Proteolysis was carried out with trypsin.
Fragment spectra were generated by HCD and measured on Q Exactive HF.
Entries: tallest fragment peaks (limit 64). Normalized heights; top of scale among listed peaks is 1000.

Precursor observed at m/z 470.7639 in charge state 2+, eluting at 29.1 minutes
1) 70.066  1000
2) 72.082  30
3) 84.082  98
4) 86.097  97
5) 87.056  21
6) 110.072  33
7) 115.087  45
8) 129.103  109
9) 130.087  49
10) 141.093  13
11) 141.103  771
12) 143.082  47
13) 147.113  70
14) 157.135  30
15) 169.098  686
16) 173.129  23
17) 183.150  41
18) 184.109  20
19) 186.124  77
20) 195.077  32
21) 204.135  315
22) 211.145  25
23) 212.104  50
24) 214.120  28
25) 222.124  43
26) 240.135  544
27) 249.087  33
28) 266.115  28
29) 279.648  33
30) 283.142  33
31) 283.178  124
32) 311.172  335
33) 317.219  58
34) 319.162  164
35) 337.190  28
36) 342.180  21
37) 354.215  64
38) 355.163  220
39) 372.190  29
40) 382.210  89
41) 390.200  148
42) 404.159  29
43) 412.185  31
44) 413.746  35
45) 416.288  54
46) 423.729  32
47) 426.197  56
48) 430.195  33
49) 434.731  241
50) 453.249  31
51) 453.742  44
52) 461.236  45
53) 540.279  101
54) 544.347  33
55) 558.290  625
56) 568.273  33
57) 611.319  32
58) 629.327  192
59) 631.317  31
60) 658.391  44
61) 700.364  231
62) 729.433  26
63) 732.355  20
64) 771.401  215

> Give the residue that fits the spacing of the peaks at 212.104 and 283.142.
The gap comes to 71.038. The residue that fits is alanine (A), residue mass 71.037.

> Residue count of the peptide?
It contains 10 residues.

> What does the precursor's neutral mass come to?
Evaluating 2 × (m/z − 1.00728) gives 939.513 Da.

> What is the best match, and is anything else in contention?
NPANGAVIGK - near certain

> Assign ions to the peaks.
y1 = 147.11, y2 = 204.14, y3 = 317.22, y4 = 416.29, y6 = 544.35, y7 = 658.39, y8 = 729.43, y9^2 = 413.75, b2 = 212.10, b3 = 283.14, y1-18 = 129.10, y1-17 = 130.09, y2-18 = 186.12, b2-17 = 195.08, b3-17 = 266.12, a1 = 87.06, a2 = 184.11, int(NGAV) = 342.18, P immonium = 70.07, V immonium = 72.08, K-17 immonium = 84.08, L/I immonium = 86.10

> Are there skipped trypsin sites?
There are none.

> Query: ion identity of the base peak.
At m/z 70.066: P immonium, corresponding to the immonium ion of proline.

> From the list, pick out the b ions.
b2 and b3.